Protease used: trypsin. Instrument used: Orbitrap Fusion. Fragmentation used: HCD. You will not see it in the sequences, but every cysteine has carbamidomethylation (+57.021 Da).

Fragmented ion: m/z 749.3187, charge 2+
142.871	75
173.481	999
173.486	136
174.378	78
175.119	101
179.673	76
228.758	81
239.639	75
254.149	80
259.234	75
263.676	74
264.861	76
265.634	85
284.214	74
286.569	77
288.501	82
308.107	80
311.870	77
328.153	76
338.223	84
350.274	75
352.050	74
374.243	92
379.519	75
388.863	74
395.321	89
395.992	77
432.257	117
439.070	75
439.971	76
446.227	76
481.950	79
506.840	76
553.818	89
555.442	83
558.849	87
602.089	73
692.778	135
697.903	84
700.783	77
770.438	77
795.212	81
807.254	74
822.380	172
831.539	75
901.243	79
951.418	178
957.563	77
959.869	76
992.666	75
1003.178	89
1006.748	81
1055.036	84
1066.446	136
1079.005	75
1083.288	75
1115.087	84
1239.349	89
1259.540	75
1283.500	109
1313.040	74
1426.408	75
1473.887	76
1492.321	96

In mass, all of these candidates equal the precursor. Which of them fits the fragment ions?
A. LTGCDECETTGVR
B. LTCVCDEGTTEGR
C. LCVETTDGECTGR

A, namely LTGCDECETTGVR. A count of matched b and y ions gives 7 for A, 3 for B and 2 for C.

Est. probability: 99%
Assigned peaks: 951.418 y8 | 822.380 y7 | 1066.446 y9 | 692.778 y12++ | 432.257 y4 | 1283.500 y11 | 175.119 y1 | 254.149 b3-H2O